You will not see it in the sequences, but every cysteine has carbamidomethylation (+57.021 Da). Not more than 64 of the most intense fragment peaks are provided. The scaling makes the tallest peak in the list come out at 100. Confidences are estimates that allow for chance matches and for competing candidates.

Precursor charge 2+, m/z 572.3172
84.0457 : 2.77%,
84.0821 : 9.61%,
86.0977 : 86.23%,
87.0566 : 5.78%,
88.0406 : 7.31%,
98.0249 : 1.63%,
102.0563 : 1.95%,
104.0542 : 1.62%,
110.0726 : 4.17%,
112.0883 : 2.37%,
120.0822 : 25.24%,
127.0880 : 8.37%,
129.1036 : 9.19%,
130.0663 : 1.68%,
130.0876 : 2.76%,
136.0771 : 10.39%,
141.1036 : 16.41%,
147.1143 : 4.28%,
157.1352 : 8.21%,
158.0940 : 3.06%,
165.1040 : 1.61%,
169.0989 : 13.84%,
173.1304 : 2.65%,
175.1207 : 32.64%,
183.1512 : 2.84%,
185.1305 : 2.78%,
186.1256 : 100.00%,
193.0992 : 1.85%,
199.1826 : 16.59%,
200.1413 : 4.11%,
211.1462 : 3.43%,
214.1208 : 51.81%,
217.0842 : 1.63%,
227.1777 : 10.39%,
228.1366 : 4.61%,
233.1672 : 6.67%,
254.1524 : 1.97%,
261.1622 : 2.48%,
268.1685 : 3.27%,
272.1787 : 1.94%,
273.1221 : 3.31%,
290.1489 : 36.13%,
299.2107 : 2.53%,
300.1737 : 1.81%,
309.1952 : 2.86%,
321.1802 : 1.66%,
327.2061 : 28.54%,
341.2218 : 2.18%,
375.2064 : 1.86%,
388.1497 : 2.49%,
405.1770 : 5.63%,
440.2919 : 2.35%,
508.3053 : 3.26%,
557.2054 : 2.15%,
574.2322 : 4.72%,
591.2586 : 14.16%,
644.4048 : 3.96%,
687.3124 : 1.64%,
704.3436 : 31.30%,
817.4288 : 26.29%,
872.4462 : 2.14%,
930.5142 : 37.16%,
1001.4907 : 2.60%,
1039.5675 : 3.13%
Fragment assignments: 175.1207 y1 +R, 290.1489 y2 +D, 405.1770 y3 +D, 591.2586 y4 +W, 704.3436 y5 +I, 817.4288 y6 +I, 930.5142 y7 +L, 214.1208 b2 +NV, 327.2061 b3 +L, 440.2919 b4 +I, 158.0940 y1-17, 273.1221 y2-17, 388.1497 y3-17, 574.2322 y4-17, 687.3124 y5-17, 309.1952 b3-18, 87.0566 a1, 186.1256 a2, 299.2107 a3, 199.1826 int. LI-28, 227.1777 int. LI, 272.1787 int. IW-28, 300.1737 int. IW, 86.0977 immonium L/I, 88.0406 immonium D, 112.0883 immonium R-17
Suggested sequence: NVLIIWDDR, 0.90
Modifications: none; Monoisotopic mass: 1142.6084 Da; Mass error: +10.0 ppm; Share of listed intensity explained: 74%; Bonds covered: 7 of 8; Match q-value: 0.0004; Protein's organism: Plasmodium falciparum

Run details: Species of origin: Plasmodium falciparum 3D7. The study asks whether Plasmodium falciparum has a Mediator complex. It identifies interaction partners of the conserved Mediator subunit PfMed31 by co-immunoprecipitation of HA-tagged PfMed31 from parasites, followed by mass spectrometry. Only one pull-down run is deposited. Protease used: trypsin. The mass spectrometer used for acquisition was Q Exactive.